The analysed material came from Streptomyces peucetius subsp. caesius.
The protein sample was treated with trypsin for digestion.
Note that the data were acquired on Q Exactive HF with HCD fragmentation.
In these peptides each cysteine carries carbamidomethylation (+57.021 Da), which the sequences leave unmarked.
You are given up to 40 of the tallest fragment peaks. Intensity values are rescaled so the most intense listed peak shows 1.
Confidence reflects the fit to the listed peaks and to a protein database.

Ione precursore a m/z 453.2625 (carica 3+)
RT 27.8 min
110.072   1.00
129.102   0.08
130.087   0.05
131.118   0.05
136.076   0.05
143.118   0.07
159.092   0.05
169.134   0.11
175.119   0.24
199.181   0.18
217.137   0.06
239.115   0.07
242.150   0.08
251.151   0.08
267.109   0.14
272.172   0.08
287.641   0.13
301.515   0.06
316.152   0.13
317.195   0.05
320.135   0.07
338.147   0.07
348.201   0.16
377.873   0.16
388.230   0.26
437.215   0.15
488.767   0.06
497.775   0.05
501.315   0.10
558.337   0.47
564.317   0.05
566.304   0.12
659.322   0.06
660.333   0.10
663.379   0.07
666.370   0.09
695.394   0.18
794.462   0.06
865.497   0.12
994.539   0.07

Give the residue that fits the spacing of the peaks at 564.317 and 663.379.
Delta = 99.062; match: valine (V) (residue mass 99.068).

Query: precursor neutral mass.
The value is 1356.766 Da, the product of (m/z − 1.00728) and 3.

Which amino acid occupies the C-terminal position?
R (arginine).

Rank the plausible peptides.
LLHEAVHGIAAAR, 99%

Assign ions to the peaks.
175.119  y(1)
317.195  y(3)
388.230  y(4)
501.315  y(5)
558.337  y(6)
695.394  y(7)
348.201  y(7)++
794.462  y(8)
865.497  y(9)
994.539  y(10)
497.775  y(10)++
566.304  y(11)++
377.873  y(11)+++
564.317  b(5)
663.379  b(6)
488.767  y(10)-H2O++
199.181  a(2)
239.115  internal-HE-CO
242.150  internal-GIA
251.151  internal-LH
267.109  internal-HE
320.135  internal-HEA-H2O
338.147  internal-HEA
437.215  internal-HEAV
110.072  H immonium